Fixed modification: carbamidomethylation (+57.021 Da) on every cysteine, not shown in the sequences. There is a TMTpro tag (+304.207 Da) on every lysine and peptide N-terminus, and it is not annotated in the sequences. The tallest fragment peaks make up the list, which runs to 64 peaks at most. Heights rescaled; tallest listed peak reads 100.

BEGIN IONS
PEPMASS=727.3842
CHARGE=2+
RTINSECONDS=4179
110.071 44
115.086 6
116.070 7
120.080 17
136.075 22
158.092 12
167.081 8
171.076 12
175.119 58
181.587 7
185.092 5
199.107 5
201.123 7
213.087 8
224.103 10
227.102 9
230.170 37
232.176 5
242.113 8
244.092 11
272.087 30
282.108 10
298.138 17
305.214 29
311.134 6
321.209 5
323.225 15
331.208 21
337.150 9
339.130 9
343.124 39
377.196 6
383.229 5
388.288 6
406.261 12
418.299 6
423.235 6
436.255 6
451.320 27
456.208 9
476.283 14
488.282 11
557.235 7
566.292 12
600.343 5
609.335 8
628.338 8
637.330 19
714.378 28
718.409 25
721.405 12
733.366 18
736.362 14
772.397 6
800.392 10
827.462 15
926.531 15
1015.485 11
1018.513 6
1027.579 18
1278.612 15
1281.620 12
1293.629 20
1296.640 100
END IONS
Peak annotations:
mz,ion
175.119,y1 +R
476.283,y4 +TSL
718.409,y6 +LE
1018.513,y9 +GQD
436.255,b1 +M
736.362,b4 +GQD
158.092,y1-NH3
305.214,cleaved tag
Peptide candidates:
  MGQDLETSLR	good
PTMs: only the fixed ones
Formula: C54[13C]7H105N15[15N]2O21S
Backbone bonds with an ion: 4 of 9
Observed mass: 1452.754 Da

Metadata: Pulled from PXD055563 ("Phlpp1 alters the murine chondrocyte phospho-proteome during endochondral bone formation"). organism=Mus musculus. Recorded for this sample: material: chondrocytes; extract: total protein (unenriched); fraction: 09. Proteins were digested with trypsin. The peptides were measured on Orbitrap Fusion Lumos.